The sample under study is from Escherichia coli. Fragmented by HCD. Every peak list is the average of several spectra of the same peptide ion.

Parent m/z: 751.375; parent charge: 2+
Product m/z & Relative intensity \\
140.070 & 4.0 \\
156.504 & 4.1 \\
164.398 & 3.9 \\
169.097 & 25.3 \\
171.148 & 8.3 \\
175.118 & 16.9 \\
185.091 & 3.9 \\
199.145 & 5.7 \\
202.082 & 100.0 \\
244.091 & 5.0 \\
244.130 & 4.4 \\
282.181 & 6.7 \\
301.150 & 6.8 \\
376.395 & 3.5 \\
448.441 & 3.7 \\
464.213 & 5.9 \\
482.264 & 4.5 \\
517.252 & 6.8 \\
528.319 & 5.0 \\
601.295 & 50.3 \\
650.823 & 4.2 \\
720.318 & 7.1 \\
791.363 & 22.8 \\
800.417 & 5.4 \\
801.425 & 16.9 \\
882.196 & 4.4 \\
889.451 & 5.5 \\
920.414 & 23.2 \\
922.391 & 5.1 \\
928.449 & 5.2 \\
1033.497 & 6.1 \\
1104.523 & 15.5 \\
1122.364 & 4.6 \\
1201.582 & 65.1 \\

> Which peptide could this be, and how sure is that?
* SNVPALEAC[Carbamidomethyl]PQK[Dioxidation]R (secure)

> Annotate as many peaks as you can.
175.118 -> y1 | 720.318 -> y5 | 791.363 -> y6 | 920.414 -> y7 | 1033.497 -> y8 | 517.252 -> y8++ | 1104.523 -> y9 | 1201.582 -> y10 | 601.295 -> y10++ | 650.823 -> y11++ | 202.082 -> b2 | 301.150 -> b3 | 169.097 -> internal-PA | 282.181 -> internal-PAL

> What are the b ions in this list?
b2 and b3.

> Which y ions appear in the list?
y1, y5, y6, y7, y8, y9, y10 and y11.